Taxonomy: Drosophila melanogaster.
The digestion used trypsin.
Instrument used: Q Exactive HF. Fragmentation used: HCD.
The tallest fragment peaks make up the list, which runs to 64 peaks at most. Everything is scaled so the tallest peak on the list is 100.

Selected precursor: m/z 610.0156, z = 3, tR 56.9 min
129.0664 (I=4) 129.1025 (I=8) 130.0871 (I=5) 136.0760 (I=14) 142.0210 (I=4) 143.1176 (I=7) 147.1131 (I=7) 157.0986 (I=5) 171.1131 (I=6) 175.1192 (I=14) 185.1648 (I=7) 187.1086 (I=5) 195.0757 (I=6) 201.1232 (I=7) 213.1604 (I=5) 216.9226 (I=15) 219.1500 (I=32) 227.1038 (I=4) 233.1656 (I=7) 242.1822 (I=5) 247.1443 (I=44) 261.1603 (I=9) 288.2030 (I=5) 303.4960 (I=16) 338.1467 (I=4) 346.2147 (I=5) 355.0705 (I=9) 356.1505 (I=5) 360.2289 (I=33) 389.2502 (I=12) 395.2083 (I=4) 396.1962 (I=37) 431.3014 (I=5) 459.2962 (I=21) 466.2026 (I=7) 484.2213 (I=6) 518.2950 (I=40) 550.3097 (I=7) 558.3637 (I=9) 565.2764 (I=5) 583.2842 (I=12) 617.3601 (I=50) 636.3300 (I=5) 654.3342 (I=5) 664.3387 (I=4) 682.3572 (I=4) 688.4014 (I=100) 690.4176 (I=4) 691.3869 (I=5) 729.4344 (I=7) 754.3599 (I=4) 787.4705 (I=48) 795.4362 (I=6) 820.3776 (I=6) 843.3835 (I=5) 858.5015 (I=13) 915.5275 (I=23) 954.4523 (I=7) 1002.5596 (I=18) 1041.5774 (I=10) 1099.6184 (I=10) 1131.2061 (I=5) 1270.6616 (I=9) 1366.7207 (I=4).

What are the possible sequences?
1) VFIVVGGGPSGAVAVETIR [99%]

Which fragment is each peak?
129.0664 [int GA]; 129.1025 [int VG-28]; 143.1176 [int AV-28]; 157.0986 [int VG]; 171.1131 [int AV]; 175.1192 [y1]; 185.1648 [int IV-28]; 213.1604 [int IV]; 219.1500 [a2]; 233.1656 [int FI-28]; 247.1443 [b2]; 261.1603 [int FI]; 288.2030 [y2]; 360.2289 [b3]; 389.2502 [y3]; 431.3014 [a4]; 459.2962 [b4]; 518.2950 [y4]; 550.3097 [y11^2+]; 558.3637 [b5]; 617.3601 [y5]; 688.4014 [y6]; 729.4344 [b8]; 787.4705 [y7]; 858.5015 [y8]; 915.5275 [y9]; 1002.5596 [y10]; 1041.5774 [b12]; 1099.6184 [y11]; 1270.6616 [y14]

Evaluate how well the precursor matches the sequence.
The m/z calculates to 610.0158, so the error is -0.3 ppm.

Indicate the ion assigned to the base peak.
m/z 688.4014 = y6; the last 6 residues (AVETIR), charge 1+.

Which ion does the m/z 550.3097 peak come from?
The identity of the m/z 550.3097 peak is y11^2+: the last 11 residues (PSGAVAVETIR), charge 2+.